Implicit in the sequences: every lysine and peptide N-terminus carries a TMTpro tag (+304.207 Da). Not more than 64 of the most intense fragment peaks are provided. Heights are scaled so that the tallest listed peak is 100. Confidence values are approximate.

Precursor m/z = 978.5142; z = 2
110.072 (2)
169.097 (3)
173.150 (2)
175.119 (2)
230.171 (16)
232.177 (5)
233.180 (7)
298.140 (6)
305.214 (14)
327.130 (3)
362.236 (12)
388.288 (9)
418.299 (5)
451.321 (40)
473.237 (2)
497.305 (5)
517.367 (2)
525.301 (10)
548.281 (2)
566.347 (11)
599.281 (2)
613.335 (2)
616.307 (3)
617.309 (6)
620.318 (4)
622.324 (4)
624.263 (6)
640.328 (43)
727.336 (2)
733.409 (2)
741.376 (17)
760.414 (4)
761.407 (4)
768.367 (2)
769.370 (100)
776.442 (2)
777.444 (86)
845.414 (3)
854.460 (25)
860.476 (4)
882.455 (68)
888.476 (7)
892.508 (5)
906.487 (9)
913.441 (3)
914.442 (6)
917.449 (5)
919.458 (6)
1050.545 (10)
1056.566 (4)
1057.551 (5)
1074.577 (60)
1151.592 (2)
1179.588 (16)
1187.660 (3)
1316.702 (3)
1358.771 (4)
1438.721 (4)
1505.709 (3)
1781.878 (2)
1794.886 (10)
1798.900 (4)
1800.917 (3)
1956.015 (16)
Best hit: GYDEIPAEPNDK, confident
Modifications: only the fixed ones; Formula: C74[13C]14H136N16[15N]4O29; Error: +0.3 ppm; Explained intensity: 80%; Bond coverage: 9 of 11
Peak assignments: internal-PA 169.10; internal-PAE 298.14; intact tag 305.21; internal-PND 327.13; b(1) 362.24; y(1) 451.32; a(2) 497.31; b(2) 525.30; y(2) 566.35; internal-PAEPND 624.26; b(3) 640.33; a(4) 741.38; y(4)-NH3 760.41; b(4) 769.37; y(4) 777.44; a(5) 854.46; b(5) 882.46; y(5)-H2O 888.48; y(5) 906.49; b(7) 1050.55; y(7)-H2O 1056.57; y(7)-NH3 1057.55; y(7) 1074.58; a(8) 1151.59; b(8) 1179.59; y(8) 1187.66; y(9) 1316.70; b(11) 1505.71; p 1956.02

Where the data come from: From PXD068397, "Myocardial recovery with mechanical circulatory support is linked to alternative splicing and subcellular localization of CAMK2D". Sample: Homo sapiens. Proteolysis was carried out with trypsin. Instrument | Q Exactive HF-X. The peak lists were processed by MaxQuant, which moves fragments of known charge to their 1+ m/z.